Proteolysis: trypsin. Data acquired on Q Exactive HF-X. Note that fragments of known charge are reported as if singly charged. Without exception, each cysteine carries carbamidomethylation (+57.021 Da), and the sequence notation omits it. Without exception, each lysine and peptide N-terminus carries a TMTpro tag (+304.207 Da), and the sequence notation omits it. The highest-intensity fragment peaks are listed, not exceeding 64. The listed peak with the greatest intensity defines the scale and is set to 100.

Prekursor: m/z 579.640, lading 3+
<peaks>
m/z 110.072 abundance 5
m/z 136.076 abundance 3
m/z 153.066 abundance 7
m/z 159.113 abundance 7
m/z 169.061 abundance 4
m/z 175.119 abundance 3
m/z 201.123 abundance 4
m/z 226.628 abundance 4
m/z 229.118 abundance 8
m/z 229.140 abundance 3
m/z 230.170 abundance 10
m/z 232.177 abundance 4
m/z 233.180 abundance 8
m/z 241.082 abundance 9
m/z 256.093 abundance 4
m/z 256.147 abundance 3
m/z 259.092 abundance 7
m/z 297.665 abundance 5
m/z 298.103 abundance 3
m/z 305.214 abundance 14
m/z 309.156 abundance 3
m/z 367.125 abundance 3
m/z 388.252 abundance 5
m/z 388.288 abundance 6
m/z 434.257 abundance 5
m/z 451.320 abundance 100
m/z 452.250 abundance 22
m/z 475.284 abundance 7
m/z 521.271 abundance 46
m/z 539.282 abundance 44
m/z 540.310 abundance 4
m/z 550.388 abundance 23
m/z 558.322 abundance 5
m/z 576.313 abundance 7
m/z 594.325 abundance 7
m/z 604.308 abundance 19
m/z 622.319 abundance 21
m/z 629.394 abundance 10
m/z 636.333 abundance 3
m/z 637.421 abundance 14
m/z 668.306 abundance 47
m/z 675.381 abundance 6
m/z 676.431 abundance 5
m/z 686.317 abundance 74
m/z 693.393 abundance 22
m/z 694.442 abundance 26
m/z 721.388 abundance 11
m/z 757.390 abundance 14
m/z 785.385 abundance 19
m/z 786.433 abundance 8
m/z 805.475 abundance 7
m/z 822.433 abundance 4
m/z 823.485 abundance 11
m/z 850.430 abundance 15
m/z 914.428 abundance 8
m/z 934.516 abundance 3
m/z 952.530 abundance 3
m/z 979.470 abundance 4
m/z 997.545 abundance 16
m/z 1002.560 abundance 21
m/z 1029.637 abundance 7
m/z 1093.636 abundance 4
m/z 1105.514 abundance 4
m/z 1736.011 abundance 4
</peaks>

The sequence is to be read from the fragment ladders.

Precursor (3+) at m/z 579.640: neutral mass 1735.898 Da.

From a start of water plus a proton (19.018), the y ions read from the C-terminal end:
y1 451.320: +432.302 = K(+304.21)
y2 550.388: +99.068 = V
y3 637.421: +87.033 = S
y4 694.442: +57.021 = G
y5 823.485: +129.043 = E
y6 952.530: +129.045 = E
Between the last y ion and the whole peptide (MH+): 784.38 = an unresolved gap

b series (read from the N-terminus; start 1.007, a proton):
b1 452.250: +451.243 = M(+15.99) with the terminal +304.21
b2 539.282: +87.032 = S
b3 686.317: +147.035 = M(+15.99)
b4 785.385: +99.068 = V
b5 914.428: +129.043 = E

The spectrum is assigned to M[+15.9949]SM[+15.9949]VEEGSVK, calculated mass 1735.898 Da.

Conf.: almost certain, 99%
Annotation:
  201.123 internal VE-CO
  229.118 internal VE
  241.082 internal EE-H2O
  259.092 internal EE
  305.214 cleaved tag
  451.320 y1
  452.250 b1
  475.284 b2-CH4SO
  521.271 b2-H2O
  539.282 b2
  550.388 y2
  622.319 b3-CH4SO
  637.421 y3
  668.306 b3-H2O
  676.431 y4-H2O
  686.317 b3
  694.442 y4
  721.388 b4-CH4SO
  757.390 a4
  785.385 b4
  805.475 y5-H2O
  823.485 y5
  850.430 b5-CH4SO
  914.428 b5
  934.516 y6-H2O
  952.530 y6
  979.470 b6-CH4SO